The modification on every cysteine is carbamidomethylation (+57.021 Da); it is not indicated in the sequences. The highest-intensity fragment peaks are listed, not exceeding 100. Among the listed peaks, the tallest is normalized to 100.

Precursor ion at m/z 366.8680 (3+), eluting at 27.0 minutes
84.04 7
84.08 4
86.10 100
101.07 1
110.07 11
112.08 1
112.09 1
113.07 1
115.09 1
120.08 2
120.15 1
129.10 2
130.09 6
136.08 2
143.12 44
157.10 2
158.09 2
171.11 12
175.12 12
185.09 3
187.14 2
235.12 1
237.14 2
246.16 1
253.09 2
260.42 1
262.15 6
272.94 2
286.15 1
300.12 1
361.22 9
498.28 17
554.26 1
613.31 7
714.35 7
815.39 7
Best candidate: LGITTDHVSR
Certainty: near certain, 99%
Next best: none found
Modified residues: none; Theoretical neutral mass: 1097.5829 Da; Backbone bonds with an ion: 8 of 9; Precursor neutral mass: 1097.582 Da; Residues whose order the peaks leave open: L1-G2
What each peak is: 86.10 is imm(L/I), 110.07 is imm(H), 112.09 is imm(R-NH3), 143.12 is a2+, 158.09 is y1-NH3+, 171.11 is b2+, 175.12 is y1+, 237.14 is int. HV, 253.09 is int. DH, 262.15 is y2+, 361.22 is y3+, 498.28 is y4+, 613.31 is y5+, 714.35 is y6+, 815.39 is y7+

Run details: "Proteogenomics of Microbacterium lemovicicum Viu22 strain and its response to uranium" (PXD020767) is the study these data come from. Organism(s): Microbacterium sp. LEw-1055. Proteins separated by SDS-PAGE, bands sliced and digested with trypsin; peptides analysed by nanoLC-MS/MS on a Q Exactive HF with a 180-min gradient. The protease here was trypsin. Acquisition instrument: Q Exactive HF.